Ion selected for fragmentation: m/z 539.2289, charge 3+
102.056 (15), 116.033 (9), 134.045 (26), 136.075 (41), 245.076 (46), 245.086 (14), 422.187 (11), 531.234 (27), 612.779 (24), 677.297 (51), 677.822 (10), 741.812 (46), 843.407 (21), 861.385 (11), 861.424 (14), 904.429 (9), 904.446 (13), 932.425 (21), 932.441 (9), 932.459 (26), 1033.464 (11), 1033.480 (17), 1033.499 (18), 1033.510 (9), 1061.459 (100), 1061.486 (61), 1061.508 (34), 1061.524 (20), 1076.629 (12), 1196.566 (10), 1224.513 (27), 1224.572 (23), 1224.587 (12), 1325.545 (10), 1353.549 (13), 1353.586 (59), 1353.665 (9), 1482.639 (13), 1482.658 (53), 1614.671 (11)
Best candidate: FAHRDFSAEYEED, near certain
Mods: none
Elemental formula: C71H94N18O26
Monoisotopic mass: 1614.6587 Da
Precursor mass error: +3.8 ppm
Intensity explained: 55%
Cleavages seen: 6 of 12
Protein match: Apolipoprotein B-100 (APOB, P04114)
Residues: 3949-3961
Precursor neutral mass: 1614.665 Da
Stretches of unproven order: F1-S7
Ion assignments:
102.056 15 immonium E
116.033 9 y1-18
134.045 26 y1
136.075 41 immonium Y
245.076 46 y2-18
245.086 14 unassigned
422.187 11 b7-18^2+
531.234 27 b9^2+
612.779 24 b10^2+
677.297 51 b11^2+
677.822 10 unassigned
741.812 46 b12^2+
843.407 21 b7-18
861.385 11 b7
861.424 14 unassigned
904.429 9 unassigned
904.446 13 a8
932.425 21 unassigned
932.441 9 b8
932.459 26 unassigned
1033.464 11 unassigned
1033.480 17 a9
1033.499 18 unassigned
1033.510 9 unassigned
1061.459 100 unassigned
1061.486 61 b9
1061.508 34 unassigned
1061.524 20 unassigned
1076.629 12 unassigned
1196.566 10 a10
1224.513 27 unassigned
1224.572 23 b10
1224.587 12 unassigned
1325.545 10 unassigned
1353.549 13 unassigned
1353.586 59 b11
1353.665 9 unassigned
1482.639 13 b12
1482.658 53 unassigned
1614.671 11 unassigned

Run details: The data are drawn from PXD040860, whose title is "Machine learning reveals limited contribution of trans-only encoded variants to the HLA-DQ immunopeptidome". Sample species: Homo sapiens. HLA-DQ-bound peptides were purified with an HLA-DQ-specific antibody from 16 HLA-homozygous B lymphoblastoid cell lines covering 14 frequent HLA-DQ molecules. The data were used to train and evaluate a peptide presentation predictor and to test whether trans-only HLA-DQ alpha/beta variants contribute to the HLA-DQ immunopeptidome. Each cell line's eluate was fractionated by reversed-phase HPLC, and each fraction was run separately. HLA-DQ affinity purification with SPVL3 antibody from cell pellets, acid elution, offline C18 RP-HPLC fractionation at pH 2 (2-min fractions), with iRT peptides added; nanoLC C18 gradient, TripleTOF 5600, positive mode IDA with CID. Conditions of this sample: run type: fraction series; strain: IHW09031; material: HLA-homozygous B lymphoblastoid cells; medium: RPMI with 15% fetal bovine serum and sodium pyruvate; extract: HLA-DQ-bound peptides (SPVL3 antibody affinity eluate); fraction: RP-HPLC fraction 18. The peptides were analyzed without enzymatic digestion. The data come from TripleTOF 5600.